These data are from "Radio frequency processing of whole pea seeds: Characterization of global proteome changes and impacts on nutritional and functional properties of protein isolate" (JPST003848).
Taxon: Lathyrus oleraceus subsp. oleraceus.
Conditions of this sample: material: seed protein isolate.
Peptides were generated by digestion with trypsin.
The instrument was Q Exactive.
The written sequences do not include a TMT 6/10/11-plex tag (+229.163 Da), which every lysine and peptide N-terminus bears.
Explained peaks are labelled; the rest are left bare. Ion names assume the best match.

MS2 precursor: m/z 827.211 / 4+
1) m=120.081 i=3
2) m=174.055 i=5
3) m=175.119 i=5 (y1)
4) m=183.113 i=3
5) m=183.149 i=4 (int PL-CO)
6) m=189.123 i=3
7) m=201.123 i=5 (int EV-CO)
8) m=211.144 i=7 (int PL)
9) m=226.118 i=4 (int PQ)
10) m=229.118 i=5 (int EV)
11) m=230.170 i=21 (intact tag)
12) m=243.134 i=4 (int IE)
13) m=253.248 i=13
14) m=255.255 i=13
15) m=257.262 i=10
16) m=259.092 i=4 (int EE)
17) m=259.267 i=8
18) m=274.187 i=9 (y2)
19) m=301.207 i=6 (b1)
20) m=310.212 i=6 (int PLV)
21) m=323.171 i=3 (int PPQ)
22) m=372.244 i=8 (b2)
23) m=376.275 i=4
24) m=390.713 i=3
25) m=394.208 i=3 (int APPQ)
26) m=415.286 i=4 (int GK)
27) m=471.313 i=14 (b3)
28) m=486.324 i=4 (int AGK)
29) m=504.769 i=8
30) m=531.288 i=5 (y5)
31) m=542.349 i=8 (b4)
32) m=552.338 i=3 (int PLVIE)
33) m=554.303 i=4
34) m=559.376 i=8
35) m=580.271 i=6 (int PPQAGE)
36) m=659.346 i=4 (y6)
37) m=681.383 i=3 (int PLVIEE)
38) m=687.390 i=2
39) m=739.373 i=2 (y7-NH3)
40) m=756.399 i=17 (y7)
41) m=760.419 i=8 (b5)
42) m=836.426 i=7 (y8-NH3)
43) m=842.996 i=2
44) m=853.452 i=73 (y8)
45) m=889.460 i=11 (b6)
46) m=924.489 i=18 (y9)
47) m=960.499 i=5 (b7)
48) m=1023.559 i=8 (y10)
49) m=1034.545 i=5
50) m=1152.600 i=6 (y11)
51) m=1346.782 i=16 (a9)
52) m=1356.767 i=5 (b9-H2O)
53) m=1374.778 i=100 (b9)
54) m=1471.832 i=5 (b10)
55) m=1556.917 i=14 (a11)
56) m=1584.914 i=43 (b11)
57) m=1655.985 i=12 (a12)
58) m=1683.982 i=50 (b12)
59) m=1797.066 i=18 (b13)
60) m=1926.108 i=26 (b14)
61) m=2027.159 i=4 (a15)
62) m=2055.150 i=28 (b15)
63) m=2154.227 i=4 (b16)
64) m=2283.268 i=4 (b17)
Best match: AAVAW(+31.99)EAGKPLVIEEVEVAPPQAGEVR
How sure: 90%
PTMs: dioxidation on W5; Elemental formula: C143[13C]8H243N35[15N]2O45; Calculated mass: 3304.8073 Da; Backbone bonds with an ion: 23 of 26; Measured neutral mass: 3304.815 Da; Residues whose order the peaks leave open: G8-K9, A23-E25